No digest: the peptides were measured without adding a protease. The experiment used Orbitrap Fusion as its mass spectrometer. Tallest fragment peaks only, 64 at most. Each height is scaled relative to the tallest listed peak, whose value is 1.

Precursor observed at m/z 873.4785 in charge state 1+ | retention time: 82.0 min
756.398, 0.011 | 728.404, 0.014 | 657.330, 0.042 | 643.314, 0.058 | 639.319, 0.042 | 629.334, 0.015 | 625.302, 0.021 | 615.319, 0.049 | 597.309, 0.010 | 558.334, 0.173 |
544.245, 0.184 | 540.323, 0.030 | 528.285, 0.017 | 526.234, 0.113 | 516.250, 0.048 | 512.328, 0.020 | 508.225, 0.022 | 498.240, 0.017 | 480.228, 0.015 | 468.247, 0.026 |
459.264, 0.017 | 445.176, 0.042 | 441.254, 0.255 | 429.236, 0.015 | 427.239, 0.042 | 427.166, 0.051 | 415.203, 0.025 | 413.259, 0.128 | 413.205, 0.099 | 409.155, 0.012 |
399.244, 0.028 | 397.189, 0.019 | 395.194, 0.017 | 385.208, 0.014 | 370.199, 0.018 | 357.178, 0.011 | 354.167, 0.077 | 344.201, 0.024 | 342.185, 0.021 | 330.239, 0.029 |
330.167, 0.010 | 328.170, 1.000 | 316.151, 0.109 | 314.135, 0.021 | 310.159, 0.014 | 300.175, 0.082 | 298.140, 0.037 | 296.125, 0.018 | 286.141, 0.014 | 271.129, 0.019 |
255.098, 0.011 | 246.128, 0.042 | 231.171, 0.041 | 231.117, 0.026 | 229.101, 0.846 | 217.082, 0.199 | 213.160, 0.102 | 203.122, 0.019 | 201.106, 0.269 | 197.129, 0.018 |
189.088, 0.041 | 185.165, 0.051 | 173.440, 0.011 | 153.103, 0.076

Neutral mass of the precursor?
Subtract 1.00728 from the m/z and multiply the result by 1: 872.471 Da.

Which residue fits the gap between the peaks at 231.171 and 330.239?
Peak-to-peak difference 99.068; matches valine (V), residue mass 99.068.

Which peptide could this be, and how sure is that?
SEVPMVLV
Confidence: very strong
Next best: none in contention

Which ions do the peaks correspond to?
mz,ion
189.088,a2+
213.160,y2-H2O+
217.082,b2+
231.171,y2+
316.151,b3+
328.170,internal-VPM
330.239,y3+
344.201,internal-MVL
385.208,a4+
395.194,b4-H2O+
413.205,b4+
427.239,internal-VPMV
441.254,internal-PMVL
516.250,a5+
526.234,b5-H2O+
544.245,b5+
558.334,y5+
615.319,a6+
625.302,b6-H2O+
643.314,b6+
728.404,a7+
756.398,b7+

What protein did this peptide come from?
Arf-GAP with GTPase, ANK repeat and PH domain-containing protein 3 (AGAP3, Q96P47), residues 189 to 196.

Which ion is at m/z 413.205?
The signal at m/z 413.205 is annotated b4+: the first 4 residues (SEVP), charge 1+.